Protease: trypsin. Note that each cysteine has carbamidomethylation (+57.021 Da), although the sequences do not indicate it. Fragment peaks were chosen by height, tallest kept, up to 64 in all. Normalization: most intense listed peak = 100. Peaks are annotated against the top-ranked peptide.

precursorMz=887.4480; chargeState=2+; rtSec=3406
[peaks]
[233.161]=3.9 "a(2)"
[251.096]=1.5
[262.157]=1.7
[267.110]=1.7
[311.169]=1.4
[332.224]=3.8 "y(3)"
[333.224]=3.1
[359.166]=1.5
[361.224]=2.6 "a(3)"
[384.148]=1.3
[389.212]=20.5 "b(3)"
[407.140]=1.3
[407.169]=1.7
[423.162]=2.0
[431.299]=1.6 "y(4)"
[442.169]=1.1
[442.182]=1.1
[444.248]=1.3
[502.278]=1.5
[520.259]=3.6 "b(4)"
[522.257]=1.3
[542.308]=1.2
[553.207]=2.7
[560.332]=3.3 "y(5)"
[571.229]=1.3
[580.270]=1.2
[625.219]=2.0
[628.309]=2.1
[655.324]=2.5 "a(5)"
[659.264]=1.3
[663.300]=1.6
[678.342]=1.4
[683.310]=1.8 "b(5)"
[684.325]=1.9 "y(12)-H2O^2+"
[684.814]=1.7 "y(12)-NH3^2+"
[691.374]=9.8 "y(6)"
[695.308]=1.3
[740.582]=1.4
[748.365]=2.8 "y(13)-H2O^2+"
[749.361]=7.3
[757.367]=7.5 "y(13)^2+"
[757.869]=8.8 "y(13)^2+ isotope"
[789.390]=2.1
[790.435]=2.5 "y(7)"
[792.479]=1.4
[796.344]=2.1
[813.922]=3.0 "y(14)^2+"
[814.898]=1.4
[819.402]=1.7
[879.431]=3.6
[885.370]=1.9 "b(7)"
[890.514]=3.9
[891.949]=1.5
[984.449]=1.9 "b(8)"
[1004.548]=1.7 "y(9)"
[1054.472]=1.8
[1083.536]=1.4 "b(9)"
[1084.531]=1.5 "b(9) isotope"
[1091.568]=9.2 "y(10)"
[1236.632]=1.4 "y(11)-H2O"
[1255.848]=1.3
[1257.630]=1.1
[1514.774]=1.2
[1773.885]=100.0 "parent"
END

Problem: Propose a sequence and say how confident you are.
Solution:
1) FIQMYSDVVMEVGKK [95%]

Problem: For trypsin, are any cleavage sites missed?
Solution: 1 skipped, after K14.

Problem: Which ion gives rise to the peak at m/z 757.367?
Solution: The peak at m/z 757.367 comes from y(13)^2+, that is, the last 13 residues (QMYSDVVMEVGKK), charge 2+.

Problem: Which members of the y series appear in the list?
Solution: y3, y4, y5, y6, y7, y9, y10, y13 and y14.

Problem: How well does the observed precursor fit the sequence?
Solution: Error -1.5 ppm vs. calculated m/z 887.4493.